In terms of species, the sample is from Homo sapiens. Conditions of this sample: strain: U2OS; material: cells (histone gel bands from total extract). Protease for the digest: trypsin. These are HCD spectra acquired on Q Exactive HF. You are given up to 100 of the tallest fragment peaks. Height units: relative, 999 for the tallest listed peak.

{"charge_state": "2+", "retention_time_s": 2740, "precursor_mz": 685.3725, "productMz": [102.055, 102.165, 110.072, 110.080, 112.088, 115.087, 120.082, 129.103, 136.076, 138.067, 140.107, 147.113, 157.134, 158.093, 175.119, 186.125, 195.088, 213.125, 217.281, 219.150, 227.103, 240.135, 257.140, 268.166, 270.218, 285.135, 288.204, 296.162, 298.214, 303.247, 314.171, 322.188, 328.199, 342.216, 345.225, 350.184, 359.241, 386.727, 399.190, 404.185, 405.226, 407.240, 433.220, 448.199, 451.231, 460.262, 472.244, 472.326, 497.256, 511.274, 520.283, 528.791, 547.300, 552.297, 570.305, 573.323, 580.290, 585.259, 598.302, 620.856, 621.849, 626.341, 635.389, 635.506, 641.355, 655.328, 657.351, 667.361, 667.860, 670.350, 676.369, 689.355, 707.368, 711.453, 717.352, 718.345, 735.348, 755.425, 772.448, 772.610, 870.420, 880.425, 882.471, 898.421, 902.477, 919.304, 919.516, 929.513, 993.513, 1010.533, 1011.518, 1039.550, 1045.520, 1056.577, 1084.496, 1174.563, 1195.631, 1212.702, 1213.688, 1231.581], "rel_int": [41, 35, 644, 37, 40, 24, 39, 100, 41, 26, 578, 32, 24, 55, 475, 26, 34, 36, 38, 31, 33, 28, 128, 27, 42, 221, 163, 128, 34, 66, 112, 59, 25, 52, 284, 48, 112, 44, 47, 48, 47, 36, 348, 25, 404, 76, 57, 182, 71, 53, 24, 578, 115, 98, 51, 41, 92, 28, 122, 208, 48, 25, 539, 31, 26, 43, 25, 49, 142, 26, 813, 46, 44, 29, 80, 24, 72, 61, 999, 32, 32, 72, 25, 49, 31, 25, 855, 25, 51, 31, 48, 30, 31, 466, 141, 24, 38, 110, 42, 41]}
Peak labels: 175.119 -> y1 +R, 359.241 -> y2 +K(prop), 472.326 -> y3 +L, 635.389 -> y4 +Y, 772.448 -> y5 +H, 386.727 -> y5++, 919.516 -> y6 +F, 460.262 -> y6++, 1056.577 -> y7 +H, 528.791 -> y7++, 620.856 -> y8++ +K(prop), 314.171 -> b2 +EK(prop), 451.231 -> b3 +H, 598.302 -> b4 +F, 898.421 -> b6 +HY, 1195.631 -> b8 +LK(prop), 158.093 -> y1-NH3, 342.216 -> y2-NH3, 755.425 -> y5-NH3, 1039.550 -> y7-NH3, 520.283 -> y7-NH3++, 296.162 -> b2-H2O, 433.220 -> b3-H2O, 580.290 -> b4-H2O, 717.352 -> b5-H2O, 497.256 -> b7-H2O++, 102.055 -> a1, 570.305 -> a4, 676.369 -> precursor-H2O++, 257.140 -> int HF-CO, 270.218 -> int LK(prop)-CO, 285.135 -> int HF, 298.214 -> int LK(prop), 322.188 -> int K(prop)H, 448.199 -> int FHY, 585.259 -> int HFHY, 110.072 -> immonium H, 112.088 -> immonium R-NH3, 120.082 -> immonium F, 136.076 -> immonium Y
Ranking:
1) EK(prop)HFHYLK(prop)R | highly likely, 90%
PTMs: propionylation on K2 and propionylation on K8; Calculated mass: 1368.7303 Da; Source protein: Protein farnesyltransferase subunit beta (FNTB, P49356); Protein positions: 76-84; Species: Homo sapiens; Observed mass: 1368.730 Da; Order taken from the database: none